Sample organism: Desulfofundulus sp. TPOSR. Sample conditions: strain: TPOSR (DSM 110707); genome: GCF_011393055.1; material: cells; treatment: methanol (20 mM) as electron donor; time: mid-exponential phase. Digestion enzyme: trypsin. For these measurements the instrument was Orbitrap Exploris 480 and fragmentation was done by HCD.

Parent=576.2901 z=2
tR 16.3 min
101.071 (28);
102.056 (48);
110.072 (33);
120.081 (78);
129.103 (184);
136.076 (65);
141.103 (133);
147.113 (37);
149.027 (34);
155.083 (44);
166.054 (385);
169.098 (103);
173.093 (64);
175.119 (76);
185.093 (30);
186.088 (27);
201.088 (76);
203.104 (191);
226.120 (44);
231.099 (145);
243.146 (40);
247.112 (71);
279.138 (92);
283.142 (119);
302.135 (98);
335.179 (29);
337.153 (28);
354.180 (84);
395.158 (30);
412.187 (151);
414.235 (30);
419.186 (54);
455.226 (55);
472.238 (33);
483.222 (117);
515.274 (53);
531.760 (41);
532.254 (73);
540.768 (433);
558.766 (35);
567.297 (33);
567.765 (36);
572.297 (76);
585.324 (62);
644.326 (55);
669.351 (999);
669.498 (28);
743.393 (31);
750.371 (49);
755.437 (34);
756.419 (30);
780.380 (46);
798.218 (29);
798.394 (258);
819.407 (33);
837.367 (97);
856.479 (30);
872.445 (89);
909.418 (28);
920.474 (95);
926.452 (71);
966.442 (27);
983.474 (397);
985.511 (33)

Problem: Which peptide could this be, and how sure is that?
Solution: APGQEPGPGWR (0.90)

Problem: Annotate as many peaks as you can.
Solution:
175.119 y1
515.274 y4
572.297 y5
669.351 y6
335.179 y6 2+
798.394 y7
926.452 y8
983.474 y9
540.768 y10 2+
169.098 b2
226.120 b3
354.180 b4
483.222 b5
780.380 y7-H2O
909.418 y8-NH3
966.442 y9-NH3
531.760 y10-H2O 2+
532.254 y10-NH3 2+
337.153 b4-NH3
141.103 a2
455.226 a5
155.083 int(PG)
186.088 int(GQ)
283.142 int(PGQ)
412.187 int(PGQE)
101.071 Q immonium
102.056 E immonium

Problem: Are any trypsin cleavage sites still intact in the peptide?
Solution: No site was missed.

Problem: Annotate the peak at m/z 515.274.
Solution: The peak at m/z 515.274 is y4: the last 4 residues (PGWR), charge 1+.

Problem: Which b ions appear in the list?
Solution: b2, b3, b4 and b5.